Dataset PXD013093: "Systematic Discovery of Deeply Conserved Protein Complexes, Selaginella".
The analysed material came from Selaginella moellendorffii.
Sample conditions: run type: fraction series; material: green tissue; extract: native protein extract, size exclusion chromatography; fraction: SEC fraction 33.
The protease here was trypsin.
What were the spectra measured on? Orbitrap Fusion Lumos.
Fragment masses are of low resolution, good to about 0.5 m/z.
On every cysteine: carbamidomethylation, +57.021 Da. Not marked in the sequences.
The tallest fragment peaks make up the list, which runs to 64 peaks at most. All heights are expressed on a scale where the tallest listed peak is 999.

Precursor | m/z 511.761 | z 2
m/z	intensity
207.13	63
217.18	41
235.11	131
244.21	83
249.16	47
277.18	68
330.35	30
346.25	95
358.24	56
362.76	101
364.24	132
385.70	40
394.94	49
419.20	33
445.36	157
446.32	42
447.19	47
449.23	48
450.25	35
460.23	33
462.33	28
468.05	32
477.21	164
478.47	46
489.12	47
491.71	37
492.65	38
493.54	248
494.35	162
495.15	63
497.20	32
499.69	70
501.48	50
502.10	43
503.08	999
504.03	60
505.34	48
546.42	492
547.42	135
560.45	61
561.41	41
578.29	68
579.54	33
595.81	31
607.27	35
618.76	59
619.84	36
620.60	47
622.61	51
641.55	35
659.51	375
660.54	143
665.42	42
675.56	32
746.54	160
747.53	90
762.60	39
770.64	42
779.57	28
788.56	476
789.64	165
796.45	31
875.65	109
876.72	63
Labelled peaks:
y2 244.21
y3 358.24
y4 445.36
y5 546.42
y6 659.51
y7 788.56
y8 875.65
b2 235.11
b3 364.24
b4 477.21
b5 578.29
b6 665.42
b7 779.57
y6-H2O 641.55
b2-H2O 217.18
b3-H2O 346.25
b5-H2O 560.45
a2 207.13
precursor-H2O++ 503.08
y4 iso1 446.32
y5 iso1 547.42
y6 iso1 660.54
y7 iso1 789.64
Likeliest peptide: FSELTSNPK (very high)
Modifications: none; Theoretical neutral mass: 1021.5080 Da; Residues whose order the peaks leave open: P8-K9